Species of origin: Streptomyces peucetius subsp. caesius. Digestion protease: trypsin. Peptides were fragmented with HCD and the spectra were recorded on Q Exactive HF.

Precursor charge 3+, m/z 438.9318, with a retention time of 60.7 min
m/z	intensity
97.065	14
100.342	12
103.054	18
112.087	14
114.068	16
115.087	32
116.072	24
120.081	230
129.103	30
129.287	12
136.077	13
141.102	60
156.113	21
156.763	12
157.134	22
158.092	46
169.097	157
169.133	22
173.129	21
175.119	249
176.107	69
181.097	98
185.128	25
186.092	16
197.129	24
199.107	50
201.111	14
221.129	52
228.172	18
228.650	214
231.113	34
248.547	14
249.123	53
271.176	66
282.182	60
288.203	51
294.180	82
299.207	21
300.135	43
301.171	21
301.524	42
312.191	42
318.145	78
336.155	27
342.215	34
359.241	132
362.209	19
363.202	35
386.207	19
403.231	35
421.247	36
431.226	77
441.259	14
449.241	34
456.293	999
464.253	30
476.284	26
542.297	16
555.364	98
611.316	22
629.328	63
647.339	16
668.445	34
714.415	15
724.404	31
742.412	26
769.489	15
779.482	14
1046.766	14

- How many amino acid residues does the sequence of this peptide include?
  The peptide has 12 residues.

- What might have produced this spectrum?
  FTSLPTLVPALR
How sure: firm, 99%

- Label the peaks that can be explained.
  imm. R-NH3 112.087; imm. F 120.081; int. PA-CO 141.102; int. AL-CO 157.134; y1-NH3 158.092; int. PA 169.097; int. VP-CO 169.133; y1 175.119; int. PT-H2O 181.097; int. AL 185.128; int. VP 197.129; int. PT 199.107; a2 221.129; y4²⁺ 228.650; b2-H2O 231.113; b2 249.123; y2-NH3 271.176; int. PAL 282.182; y2 288.203; int. LPT-H2O 294.180; int. LPT 312.191; b3-H2O 318.145; b3 336.155; y3-NH3 342.215; y3 359.241; a4 421.247; b4-H2O 431.226; b4 449.241; y4 456.293; y5 555.364; b6-H2O 629.328; b6 647.339; y6 668.445; b7-H2O 742.412; y7 769.489